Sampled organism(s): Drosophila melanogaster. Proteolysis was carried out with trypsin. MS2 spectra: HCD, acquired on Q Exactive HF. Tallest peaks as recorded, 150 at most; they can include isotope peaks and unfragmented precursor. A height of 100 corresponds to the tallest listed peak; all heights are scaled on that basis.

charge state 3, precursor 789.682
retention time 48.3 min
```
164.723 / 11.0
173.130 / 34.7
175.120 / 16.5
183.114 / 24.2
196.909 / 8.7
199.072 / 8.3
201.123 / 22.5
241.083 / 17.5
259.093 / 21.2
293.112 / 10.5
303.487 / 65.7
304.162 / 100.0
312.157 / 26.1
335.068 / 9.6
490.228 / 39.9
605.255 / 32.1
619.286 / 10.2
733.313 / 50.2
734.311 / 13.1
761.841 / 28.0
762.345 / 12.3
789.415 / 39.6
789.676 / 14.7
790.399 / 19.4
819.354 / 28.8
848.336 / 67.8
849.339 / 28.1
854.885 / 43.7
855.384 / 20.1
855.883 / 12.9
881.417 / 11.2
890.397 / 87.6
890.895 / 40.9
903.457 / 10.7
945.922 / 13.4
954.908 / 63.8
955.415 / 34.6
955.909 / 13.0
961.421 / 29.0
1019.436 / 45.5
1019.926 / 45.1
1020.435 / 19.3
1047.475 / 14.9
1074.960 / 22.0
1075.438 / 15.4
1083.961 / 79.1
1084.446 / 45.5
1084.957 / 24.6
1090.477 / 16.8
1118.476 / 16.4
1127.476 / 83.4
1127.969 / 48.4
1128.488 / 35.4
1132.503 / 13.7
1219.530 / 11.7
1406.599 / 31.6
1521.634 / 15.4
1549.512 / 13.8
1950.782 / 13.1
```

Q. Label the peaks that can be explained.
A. 175.120 = y1 +R | 304.162 = y2 +E | 490.228 = y4 +AD | 605.255 = y5 +D | 733.313 = y6 +Q | 848.336 = y7 +D | 961.421 = y8 +I | 1090.477 = y9 +E | 1219.530 = y10 +E | 761.841 = y12 2+ +RF | 819.354 = y13 2+ +D | 854.885 = y14 2+ +A | 890.397 = y15 2+ +A | 954.908 = y16 2+ +E | 1019.436 = y17 2+ +E | 1083.961 = y18 2+ +E | 1127.476 = y19 2+ +S | 201.123 = b2 +LS | 1406.599 = b12 | 945.922 = y16-H2O 2+ | 1074.960 = y18-H2O 2+ | 1075.438 = y18-NH3 2+ | 1118.476 = y19-H2O 2+ | 183.114 = b2-H2O | 312.157 = b3-H2O | 173.130 = a2 | 789.676 = prec 3+ | 241.083 = internal EE-H2O | 259.093 = internal EE | 734.311 = y6 M+1 | 762.345 = y12 2+ M+1 | 849.339 = y7 M+1 | 855.384 = y14 2+ M+1 | 855.883 = y14 2+ M+2 | 890.895 = y15 2+ M+1 | 955.415 = y16 2+ M+1 | 955.909 = y16 2+ M+2 | 1127.969 = y19 2+ M+1

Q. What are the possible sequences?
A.
1) LSEEEAADRFEEIDQDADER	99%

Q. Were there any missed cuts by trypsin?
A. 1, namely after R9.

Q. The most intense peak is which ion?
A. Ion y2 is the peak at m/z 304.162: the last 2 residues (ER), charge 1+.

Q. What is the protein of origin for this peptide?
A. Reticulocalbin-3 (CG9112, Q7K1W8), residues 126 to 145.

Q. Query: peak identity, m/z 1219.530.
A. m/z 1219.530 is labelled y10, which refers to the last 10 residues (EEIDQDADER), charge 1+.